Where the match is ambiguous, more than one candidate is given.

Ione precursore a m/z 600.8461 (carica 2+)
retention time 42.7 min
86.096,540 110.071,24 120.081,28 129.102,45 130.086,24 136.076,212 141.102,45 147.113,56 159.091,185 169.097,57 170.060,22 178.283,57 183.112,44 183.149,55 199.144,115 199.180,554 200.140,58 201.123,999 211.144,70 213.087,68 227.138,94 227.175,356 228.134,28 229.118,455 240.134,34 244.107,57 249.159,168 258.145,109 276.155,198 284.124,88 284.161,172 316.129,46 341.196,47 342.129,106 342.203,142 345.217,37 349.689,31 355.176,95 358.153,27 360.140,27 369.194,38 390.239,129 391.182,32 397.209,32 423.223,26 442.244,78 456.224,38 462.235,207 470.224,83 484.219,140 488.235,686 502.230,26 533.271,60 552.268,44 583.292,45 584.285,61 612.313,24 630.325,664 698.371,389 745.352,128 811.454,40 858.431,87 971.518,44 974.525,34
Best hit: LIYIPLPDEK [0.99]
Chemical formula: C58H93N11O16
Calculated monoisotopic mass: 1199.6802 Da
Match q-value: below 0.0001
From protein: Transitional endoplasmic reticulum ATPase (VCP, P55072)
Protein positions: 642-651
Protein's organism: Homo sapiens
Observed mass: 1199.678 Da
Termini: one end was not made by the enzyme
Residues the ladder does not order: P5-L6
Peak identities: 488.24 -> y4, 199.18 -> a2, 86.10 -> imm. L/I, 698.37 -> y6, 227.18 -> b2, 136.08 -> imm. Y, 276.16 -> y2, 390.24 -> b3, 258.15 -> y2-H2O, 342.13 -> internal PDE, 470.22 -> y4-H2O, 211.14 -> internal IP, 213.09 -> internal PD, 147.11 -> y1, 183.15 -> internal IP-CO, 129.10 -> y1-H2O, 552.27 -> internal PLPDE, 811.45 -> y7, 974.53 -> y8, 391.18 -> y3, 349.69 -> y6^2, 423.22 -> internal PLPD, 130.09 -> y1-NH3

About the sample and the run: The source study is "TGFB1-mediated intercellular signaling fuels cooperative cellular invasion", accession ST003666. Species: Homo sapiens. Conditions of this sample: material: conditioned medium; strain: follower subpopulation. Proteins were proteolysed with trypsin. Instrument used: Thermo Orbitrap Fusion Lumos Tribrid. Fragmentation used: HCD.